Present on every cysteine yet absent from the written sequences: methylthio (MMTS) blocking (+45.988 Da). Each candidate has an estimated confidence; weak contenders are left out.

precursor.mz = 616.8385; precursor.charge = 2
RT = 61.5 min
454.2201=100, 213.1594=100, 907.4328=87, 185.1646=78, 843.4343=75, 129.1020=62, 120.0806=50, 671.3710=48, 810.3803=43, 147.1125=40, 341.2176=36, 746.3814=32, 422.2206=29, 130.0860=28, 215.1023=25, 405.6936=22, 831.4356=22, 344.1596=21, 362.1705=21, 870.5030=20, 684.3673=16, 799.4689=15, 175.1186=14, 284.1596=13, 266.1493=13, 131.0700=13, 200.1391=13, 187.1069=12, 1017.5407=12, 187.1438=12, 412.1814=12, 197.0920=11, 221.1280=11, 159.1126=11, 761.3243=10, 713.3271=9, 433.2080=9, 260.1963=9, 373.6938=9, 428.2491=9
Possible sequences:
1. LVIPPAM(+15.99)GYGAK	good
Formula: C57H93N13O15S | Theoretical neutral mass: 1231.6635 Da | Mass error: -0.8 ppm | Cleavages seen: 5 of 11 | Observed mass: 1231.662 Da | Order not shown by the fragments: L1-V2, A6-A11
Peak annotations:
* 129.1020 = y1-H2O
* 130.0860 = y1-NH3
* 147.1125 = y1
* 185.1646 = a2
* 200.1391 = y2-H2O
* 213.1594 = b2
* 266.1493 = PPA internal
* 373.6938 = y8-CH4SO 2+
* 405.6936 = y8 2+
* 422.2206 = y9-CH4SO 2+
* 454.2201 = y9 2+
* 713.3271 = y7
* 746.3814 = y8-CH4SO
* 810.3803 = y8
* 843.4343 = y9-CH4SO
* 907.4328 = y9

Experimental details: The sample analysed here came from Marchantia polymorpha. Digestion was done with trypsin. Which instrument and fragmentation? Orbitrap Exploris 480 and HCD.